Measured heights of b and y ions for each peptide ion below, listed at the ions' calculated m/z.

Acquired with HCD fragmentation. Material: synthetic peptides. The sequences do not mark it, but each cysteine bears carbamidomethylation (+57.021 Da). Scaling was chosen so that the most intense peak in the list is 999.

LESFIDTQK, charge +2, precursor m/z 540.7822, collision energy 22
147.113 = 10 = y1
243.134 = 519 = b2
330.166 = 70 = b3
376.219 = 40 = y3
419.719 = 20 = y7++
477.234 = 20 = b4
484.240 = 10 = y8++
491.246 = 90 = y4
590.318 = 20 = b5
604.330 = 130 = y5
705.345 = 10 = b6
751.398 = 120 = y6
838.430 = 999 = y7
967.473 = 130 = y8

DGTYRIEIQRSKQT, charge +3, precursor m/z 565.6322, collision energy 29
120.066 = 172 = y1
173.056 = 80 = b2
248.124 = 80 = y2
274.103 = 46 = b3
297.138 = 23 = b5++
418.201 = 34 = b7++
430.751 = 92 = y7++
463.251 = 23 = y4
551.814 = 11 = y9++
593.268 = 46 = b5
616.823 = 69 = b10++
619.352 = 34 = y5
629.865 = 34 = y10++
660.339 = 57 = b11++
706.352 = 34 = b6
711.397 = 138 = y11++
724.386 = 999 = b12++
747.411 = 69 = y6
761.920 = 138 = y12++
788.416 = 287 = b13++
790.431 = 69 = y13++
835.394 = 149 = b7
860.495 = 34 = y7
948.479 = 23 = b8
989.537 = 11 = y8

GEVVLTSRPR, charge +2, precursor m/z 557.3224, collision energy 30
175.119 = 160 = y1
187.071 = 470 = b2
272.172 = 310 = y2
286.140 = 939 = b3
308.680 = 40 = y5++
365.222 = 150 = y6++
385.208 = 350 = b4
414.756 = 350 = y7++
464.290 = 999 = y8++
498.292 = 220 = b5
515.305 = 110 = y4
616.353 = 440 = y5
729.437 = 639 = y6
828.505 = 350 = y7
842.473 = 220 = b8
939.526 = 50 = b9

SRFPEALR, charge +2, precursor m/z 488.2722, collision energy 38
175.119 = 789 = y1
244.140 = 330 = b2
288.203 = 40 = y2
293.171 = 220 = y5++
309.156 = 30 = b5++
344.674 = 40 = b6++
359.240 = 330 = y3
366.706 = 60 = y6++
391.209 = 160 = b3
444.756 = 50 = y7++
585.336 = 999 = y5
617.304 = 559 = b5
688.341 = 500 = b6
732.404 = 649 = y6
801.425 = 120 = b7

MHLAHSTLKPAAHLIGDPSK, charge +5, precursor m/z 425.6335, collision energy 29
147.113 = 170 = y1
166.102 = 40 = y3++
234.145 = 170 = y2
269.107 = 310 = b2
295.647 = 110 = b5++
331.198 = 999 = y3
339.163 = 40 = b6++
369.205 = 60 = y11+++
382.191 = 100 = b3
389.687 = 60 = b7++
433.740 = 30 = y8++
446.225 = 40 = y4
453.228 = 60 = b4
465.915 = 330 = b13+++
469.259 = 20 = y9++
483.280 = 20 = y14+++
503.246 = 390 = y5
503.610 = 100 = b14+++
504.777 = 40 = y10++
510.276 = 30 = b9++
512.291 = 30 = y15+++
541.305 = 30 = b15+++
553.304 = 170 = y11++
560.312 = 30 = b16+++
590.287 = 30 = b5
598.654 = 80 = b17+++
616.330 = 230 = y6
619.351 = 30 = y18+++
629.840 = 20 = b12++
677.319 = 20 = b6
698.369 = 130 = b13++
729.414 = 70 = y7
778.366 = 20 = b7
866.473 = 20 = y8
891.451 = 30 = b8

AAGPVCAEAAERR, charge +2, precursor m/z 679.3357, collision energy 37
143.081 = 150 = b2
175.119 = 779 = y1
200.103 = 110 = b3
297.156 = 90 = b4
331.220 = 410 = y2
396.224 = 160 = b5
401.712 = 70 = y7++
460.263 = 20 = y3
481.727 = 190 = y8++
531.300 = 70 = y4
556.255 = 70 = b6
579.788 = 539 = y10++
602.337 = 290 = y5
608.299 = 999 = y11++
643.817 = 330 = y12++
731.379 = 80 = y6
756.334 = 90 = b8
802.417 = 190 = y7
962.447 = 270 = y8
1027.451 = 30 = b11
1061.516 = 70 = y9
1158.568 = 20 = y10
1183.552 = 130 = b12